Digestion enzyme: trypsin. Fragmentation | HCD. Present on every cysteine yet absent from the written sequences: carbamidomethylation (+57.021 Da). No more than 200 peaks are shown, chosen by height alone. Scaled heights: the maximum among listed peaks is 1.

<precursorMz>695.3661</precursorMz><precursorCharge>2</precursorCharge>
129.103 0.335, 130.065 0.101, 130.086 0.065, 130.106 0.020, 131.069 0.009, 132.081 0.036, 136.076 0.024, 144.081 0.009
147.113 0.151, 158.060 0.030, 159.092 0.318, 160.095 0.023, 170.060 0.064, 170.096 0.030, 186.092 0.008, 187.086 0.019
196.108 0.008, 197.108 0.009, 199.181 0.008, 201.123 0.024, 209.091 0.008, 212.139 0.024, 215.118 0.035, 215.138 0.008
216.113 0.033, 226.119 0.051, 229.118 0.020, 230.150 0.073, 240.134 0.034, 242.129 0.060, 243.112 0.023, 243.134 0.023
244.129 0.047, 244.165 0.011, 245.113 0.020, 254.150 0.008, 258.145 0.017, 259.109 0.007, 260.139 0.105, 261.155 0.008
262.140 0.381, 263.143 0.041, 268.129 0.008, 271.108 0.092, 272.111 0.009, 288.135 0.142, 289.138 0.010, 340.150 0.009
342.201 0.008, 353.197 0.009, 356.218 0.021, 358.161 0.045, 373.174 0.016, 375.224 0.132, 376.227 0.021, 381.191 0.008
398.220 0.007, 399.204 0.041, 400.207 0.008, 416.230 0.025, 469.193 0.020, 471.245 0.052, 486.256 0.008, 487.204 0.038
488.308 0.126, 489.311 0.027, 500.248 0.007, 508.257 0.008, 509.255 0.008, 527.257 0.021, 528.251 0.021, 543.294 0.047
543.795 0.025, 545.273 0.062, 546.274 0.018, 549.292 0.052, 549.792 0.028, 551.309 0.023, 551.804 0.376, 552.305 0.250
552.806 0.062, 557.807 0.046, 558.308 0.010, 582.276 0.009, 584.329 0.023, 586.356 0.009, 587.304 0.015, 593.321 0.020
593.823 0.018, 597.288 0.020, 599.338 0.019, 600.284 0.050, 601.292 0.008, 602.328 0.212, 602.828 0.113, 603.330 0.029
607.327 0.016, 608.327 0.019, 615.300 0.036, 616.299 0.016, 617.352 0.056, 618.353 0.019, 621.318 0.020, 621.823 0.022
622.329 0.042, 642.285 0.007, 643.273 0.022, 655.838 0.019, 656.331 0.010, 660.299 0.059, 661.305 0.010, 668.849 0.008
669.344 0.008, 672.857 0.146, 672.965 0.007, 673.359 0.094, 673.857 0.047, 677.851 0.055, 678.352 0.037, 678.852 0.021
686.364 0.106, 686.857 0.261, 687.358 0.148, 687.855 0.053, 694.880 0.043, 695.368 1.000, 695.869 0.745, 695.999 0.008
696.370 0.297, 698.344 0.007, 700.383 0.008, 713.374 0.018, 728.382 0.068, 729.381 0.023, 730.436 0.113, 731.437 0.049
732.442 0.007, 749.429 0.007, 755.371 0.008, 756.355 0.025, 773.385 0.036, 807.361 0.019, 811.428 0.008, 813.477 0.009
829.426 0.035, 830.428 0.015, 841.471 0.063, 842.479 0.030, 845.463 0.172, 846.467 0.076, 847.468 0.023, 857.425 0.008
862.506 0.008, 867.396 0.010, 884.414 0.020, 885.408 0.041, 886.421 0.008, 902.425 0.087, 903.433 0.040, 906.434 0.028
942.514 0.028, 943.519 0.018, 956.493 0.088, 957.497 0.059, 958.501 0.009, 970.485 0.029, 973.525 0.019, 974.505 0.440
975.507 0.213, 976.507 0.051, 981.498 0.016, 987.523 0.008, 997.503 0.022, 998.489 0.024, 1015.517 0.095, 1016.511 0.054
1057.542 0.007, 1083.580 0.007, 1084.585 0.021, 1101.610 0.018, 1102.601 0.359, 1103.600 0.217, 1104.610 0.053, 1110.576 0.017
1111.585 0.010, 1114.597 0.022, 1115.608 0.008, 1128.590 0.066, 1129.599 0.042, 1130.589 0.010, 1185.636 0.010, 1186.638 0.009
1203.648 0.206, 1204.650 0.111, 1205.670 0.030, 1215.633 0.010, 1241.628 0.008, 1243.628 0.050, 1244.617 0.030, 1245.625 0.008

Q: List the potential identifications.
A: WTKEDLELIN[Deamidated]K (99%)

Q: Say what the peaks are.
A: 129.103 -> y1-H2O, 130.086 -> y1-NH3, 130.106 -> y1-H2O M+1, 147.113 -> y1, 159.092 -> imm. W, 160.095 -> imm. W M+1, 201.123 -> internal DL-CO, 212.139 -> internal TK-H2O, 215.138 -> internal LE-CO, 229.118 -> internal DL, 230.150 -> internal TK, 240.134 -> internal KE-H2O, 243.134 -> internal LE, 244.129 -> y2-H2O, 245.113 -> y2-NH3, 258.145 -> internal KE, 260.139 -> a2, 262.140 -> y2, 263.143 -> y2 M+1, 288.135 -> b2, 289.138 -> b2 M+1, 340.150 -> internal EDL-H2O, 342.201 -> internal LIN[Deamidated], 356.218 -> internal LEL, 358.161 -> internal EDL, 373.174 -> internal KED, 375.224 -> y3, 376.227 -> y3 M+1, 398.220 -> b3-H2O, 399.204 -> b3-NH3, 400.207 -> b3-NH3 M+1, 416.230 -> b3, 471.245 -> internal DLEL, 486.256 -> internal KEDL, 487.204 -> internal EDLE, 488.308 -> y4, 489.311 -> y4 M+1, 508.257 -> b8++, 527.257 -> b4-H2O, 528.251 -> b4-NH3, 543.294 -> y9-NH3++, 543.795 -> y9-NH3++ M+1, 545.273 -> b4, 546.274 -> b4 M+1, 551.804 -> y9++, 552.305 -> y9++ M+1, 552.806 -> y9++ M+2, 593.321 -> y10-H2O++, 593.823 -> y10-H2O++ M+1, 599.338 -> y5-H2O, 602.328 -> y10++, 602.828 -> y10++ M+1, 603.330 -> y10++ M+2, 617.352 -> y5, 618.353 -> y5 M+1, 642.285 -> b5-H2O, 643.273 -> b5-NH3, 660.299 -> b5, 661.305 -> b5 M+1, 686.364 -> p-H2O++, 686.857 -> p-NH3++, 687.358 -> p-NH3++ M+1, 687.855 -> p-NH3++ M+2, 695.368 -> p++, 695.869 -> p++ M+1, 696.370 -> p++ M+2, 730.436 -> y6, 731.437 -> y6 M+1, 732.442 -> y6 M+2, 755.371 -> b6-H2O, 756.355 -> b6-NH3, 773.385 -> b6, 845.463 -> y7, 846.467 -> y7 M+1, 847.468 -> y7 M+2, 884.414 -> b7-H2O, 885.408 -> b7-NH3, 902.425 -> b7, 903.433 -> b7 M+1, 956.493 -> y8-H2O, 957.497 -> y8-H2O M+1, 958.501 -> y8-H2O M+2, 974.505 -> y8, 975.507 -> y8 M+1, 976.507 -> y8 M+2, 997.503 -> b8-H2O, 998.489 -> b8-NH3, 1015.517 -> b8, 1084.585 -> y9-H2O, 1102.601 -> y9, 1103.600 -> y9 M+1, 1104.610 -> y9 M+2, 1110.576 -> b9-H2O, 1111.585 -> b9-H2O M+1, 1128.590 -> b9, 1129.599 -> b9 M+1, 1185.636 -> y10-H2O, 1186.638 -> y10-H2O M+1, 1203.648 -> y10, 1204.650 -> y10 M+1, 1215.633 -> a10, 1243.628 -> b10

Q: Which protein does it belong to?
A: Mevalonate kinase (MVK, Q03426), residues 177 to 187.